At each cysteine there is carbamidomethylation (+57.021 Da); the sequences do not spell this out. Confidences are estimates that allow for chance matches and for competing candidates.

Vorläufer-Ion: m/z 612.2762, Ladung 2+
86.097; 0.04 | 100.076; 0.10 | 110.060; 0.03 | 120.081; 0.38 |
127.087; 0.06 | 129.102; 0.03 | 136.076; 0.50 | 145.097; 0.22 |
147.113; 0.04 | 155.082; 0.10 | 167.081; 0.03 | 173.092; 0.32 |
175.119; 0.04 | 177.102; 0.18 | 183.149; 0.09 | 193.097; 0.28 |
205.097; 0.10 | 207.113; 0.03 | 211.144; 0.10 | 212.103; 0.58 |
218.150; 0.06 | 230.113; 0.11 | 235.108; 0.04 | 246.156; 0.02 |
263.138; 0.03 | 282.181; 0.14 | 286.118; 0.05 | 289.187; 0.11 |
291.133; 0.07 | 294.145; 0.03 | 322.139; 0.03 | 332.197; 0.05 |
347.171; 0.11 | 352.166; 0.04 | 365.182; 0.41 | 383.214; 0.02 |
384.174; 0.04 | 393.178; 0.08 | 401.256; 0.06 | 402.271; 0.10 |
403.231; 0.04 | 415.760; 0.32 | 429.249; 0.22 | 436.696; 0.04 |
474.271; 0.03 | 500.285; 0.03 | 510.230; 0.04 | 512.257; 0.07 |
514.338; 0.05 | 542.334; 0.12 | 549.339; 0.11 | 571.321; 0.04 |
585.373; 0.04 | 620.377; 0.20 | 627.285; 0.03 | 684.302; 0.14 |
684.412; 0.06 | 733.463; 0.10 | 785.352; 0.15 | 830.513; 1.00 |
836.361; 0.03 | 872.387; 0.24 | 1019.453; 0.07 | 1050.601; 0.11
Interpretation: GFFSTGDEHAR
Posterior probability: 99%
PTMs: none | Theoretical neutral mass: 1222.5367 Da | Precursor mass error: +0.9 ppm | Bonds covered: 9 of 10 | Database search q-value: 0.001 | Protein: Carboxylic ester hydrolase (Ces2g, E9PV38) | Protein's organism: Mus musculus | Neutral mass: 1222.538 Da | Residues the ladder does not order: G1-F2
What each peak is:
120.081,immonium F
175.119,y1
177.102,a2
205.097,b2
246.156,y2
352.166,b3
383.214,y3
384.174,y7-18^2
393.178,y7^2
436.696,y8^2
510.230,y9^2
512.257,y4
627.285,y5
684.302,y6
785.352,y7
872.387,y8
1019.453,y9

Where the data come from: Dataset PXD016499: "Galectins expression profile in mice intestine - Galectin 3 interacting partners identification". The sample derives from Mus musculus. Recorded for this sample: strain: C57BL/6; material: jejunum enterocytes. The peptides result from digestion with trypsin. These are HCD spectra.